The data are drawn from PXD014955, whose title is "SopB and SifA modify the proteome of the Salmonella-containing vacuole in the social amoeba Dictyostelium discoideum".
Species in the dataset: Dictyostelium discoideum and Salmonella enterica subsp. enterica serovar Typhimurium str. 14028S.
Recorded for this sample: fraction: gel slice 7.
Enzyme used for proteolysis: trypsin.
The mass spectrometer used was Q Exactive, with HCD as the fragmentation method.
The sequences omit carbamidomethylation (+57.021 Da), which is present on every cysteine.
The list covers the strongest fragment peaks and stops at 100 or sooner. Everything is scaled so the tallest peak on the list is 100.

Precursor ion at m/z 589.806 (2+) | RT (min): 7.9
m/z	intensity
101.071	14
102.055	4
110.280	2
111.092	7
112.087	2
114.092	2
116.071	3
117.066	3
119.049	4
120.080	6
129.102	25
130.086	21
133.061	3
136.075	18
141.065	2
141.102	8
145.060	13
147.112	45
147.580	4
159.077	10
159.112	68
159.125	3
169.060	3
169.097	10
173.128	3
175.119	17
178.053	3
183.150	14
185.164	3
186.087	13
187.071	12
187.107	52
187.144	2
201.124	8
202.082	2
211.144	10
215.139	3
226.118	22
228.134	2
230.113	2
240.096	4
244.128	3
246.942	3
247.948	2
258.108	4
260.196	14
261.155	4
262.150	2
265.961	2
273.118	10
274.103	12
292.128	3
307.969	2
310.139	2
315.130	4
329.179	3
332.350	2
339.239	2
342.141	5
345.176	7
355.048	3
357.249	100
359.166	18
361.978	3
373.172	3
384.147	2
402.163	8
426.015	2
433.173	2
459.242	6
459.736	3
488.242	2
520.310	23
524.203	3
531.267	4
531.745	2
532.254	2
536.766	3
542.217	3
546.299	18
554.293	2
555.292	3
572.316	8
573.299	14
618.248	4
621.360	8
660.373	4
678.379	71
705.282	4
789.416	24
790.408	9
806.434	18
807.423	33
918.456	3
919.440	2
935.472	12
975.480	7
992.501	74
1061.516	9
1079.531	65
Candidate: VSGQ[Deamidated]QGTYPIK 0.75 or VSGQQ[Deamidated]GTYPIK 0.25
From protein: Protein transport protein Sec61 subunit alpha (sec61a, Q54XK2)
Protein's organism: Dictyostelium discoideum
Measured neutral mass: 1177.597 Da
Peak labels (top candidate):
mz,ion
357.249,y3
992.501,y9
678.379,y6
159.112,a2
1079.531,y10
187.107,b2
147.112,y1
129.102,y1-H2O
789.416,y7-NH3
520.310,y4
226.118,b3-H2O
130.086,y1-NH3
806.434,y7
136.075,Y immonium
101.071,Q immonium
183.150,internal PI-CO
260.196,y2
145.060,internal SG
186.087,internal QG
935.472,y8
274.103,internal SGQ[Deamidated]
187.071,internal GQ[Deamidated]
169.097,b2-H2O
159.077,internal GT
211.144,internal PI
1061.516,y10-H2O
621.360,y5
402.163,internal SGQ[Deamidated]Q
975.480,y9-NH3
345.176,a4
459.242,y8-H2O++
660.373,y6-H2O
315.130,internal GQ[Deamidated]Q
258.108,internal Q[Deamidated]Q
531.267,y10-H2O++
373.172,b4
244.128,b3
117.066,internal SG-CO
918.456,y8-NH3
339.239,y3-H2O
488.242,y9-NH3++
230.113,internal Q[Deamidated]Q-CO
141.065,internal GT-H2O